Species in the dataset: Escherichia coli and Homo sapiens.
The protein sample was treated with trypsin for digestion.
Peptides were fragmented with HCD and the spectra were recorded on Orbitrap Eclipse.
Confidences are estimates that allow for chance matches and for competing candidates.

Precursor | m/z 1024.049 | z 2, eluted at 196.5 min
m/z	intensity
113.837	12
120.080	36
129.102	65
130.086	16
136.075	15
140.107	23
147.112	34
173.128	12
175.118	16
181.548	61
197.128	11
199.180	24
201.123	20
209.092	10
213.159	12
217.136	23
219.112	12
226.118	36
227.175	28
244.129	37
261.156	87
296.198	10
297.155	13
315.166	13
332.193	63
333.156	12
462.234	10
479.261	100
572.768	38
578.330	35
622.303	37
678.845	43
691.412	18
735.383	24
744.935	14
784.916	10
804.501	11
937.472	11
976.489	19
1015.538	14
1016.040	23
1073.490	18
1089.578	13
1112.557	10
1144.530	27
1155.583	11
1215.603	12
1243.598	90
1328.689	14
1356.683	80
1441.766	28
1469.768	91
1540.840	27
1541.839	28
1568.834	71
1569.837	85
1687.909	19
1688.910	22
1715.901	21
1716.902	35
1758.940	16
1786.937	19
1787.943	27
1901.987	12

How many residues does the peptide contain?
Residue count: 18.

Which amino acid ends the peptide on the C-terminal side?
Lysine, symbol K.

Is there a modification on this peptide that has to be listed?
None to report.

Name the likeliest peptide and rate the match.
MLAEDELRDAVLLVFANK
Match probability: 99%

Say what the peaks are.
147.112 y1; 261.156 y2; 332.193 y3; 479.261 y4; 578.330 y5; 691.412 y6; 804.501 y7; 1073.490 b9; 1144.530 b10; 572.768 b10 2+; 1243.598 b11; 622.303 b11 2+; 1356.683 b12; 678.845 b12 2+; 1469.768 b13; 735.383 b13 2+; 1568.834 b14; 784.916 b14 2+; 1715.901 b15; 1786.937 b16; 129.102 y1-H2O; 130.086 y1-NH3; 244.129 y2-NH3; 315.166 y3-NH3; 462.234 y4-NH3; 217.136 a2; 1215.603 a11; 1328.689 a12; 1441.766 a13; 1540.840 a14; 1687.909 a15; 1758.940 a16; 1015.538 prec-NH3 2+; 199.180 internal LL-CO; 213.159 internal VL; 219.112 internal FA; 227.175 internal LL; 333.156 internal FAN; 120.080 imm(F); 1016.040 prec-NH3 2+ M+1; 1541.839 a14 M+1; 1569.837 b14 M+1; 1688.910 a15 M+1; 1716.902 b15 M+1; 1787.943 b16 M+1

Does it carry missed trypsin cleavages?
1 missed, following R8.

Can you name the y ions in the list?
y1, y2, y3, y4, y5, y6 and y7.

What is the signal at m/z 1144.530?
The ion at m/z 1144.530 is b10, corresponding to the first 10 residues (MLAEDELRDA), charge 1+.